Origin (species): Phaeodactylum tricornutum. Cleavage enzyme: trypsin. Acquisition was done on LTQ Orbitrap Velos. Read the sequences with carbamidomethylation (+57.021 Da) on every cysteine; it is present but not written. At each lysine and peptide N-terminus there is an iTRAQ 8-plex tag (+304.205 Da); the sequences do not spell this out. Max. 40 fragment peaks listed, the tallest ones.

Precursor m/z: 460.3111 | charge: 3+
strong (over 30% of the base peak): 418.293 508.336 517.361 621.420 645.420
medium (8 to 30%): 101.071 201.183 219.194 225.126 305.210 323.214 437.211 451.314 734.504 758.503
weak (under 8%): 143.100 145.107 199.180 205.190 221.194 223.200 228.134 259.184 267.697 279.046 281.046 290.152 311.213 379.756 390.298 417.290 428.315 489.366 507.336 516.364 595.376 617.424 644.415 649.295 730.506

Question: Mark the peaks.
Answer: y2 508.336, b3 645.420, b1 418.293, b2 517.361, y3 621.420, b4 758.503, imm Q 101.071, y1 451.314, y4 734.504, intact tag 305.210, internal VQ 228.134, a3 617.424, a4 730.506, a1 390.298, a2 489.366, y3++ 311.213

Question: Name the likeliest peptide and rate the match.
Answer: LVQLIGK
Estimated confidence: very high

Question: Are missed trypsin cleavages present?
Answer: There are none.

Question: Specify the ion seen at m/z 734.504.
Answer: The peak at m/z 734.504 is y4: the last 4 residues (LIGK), charge 1+.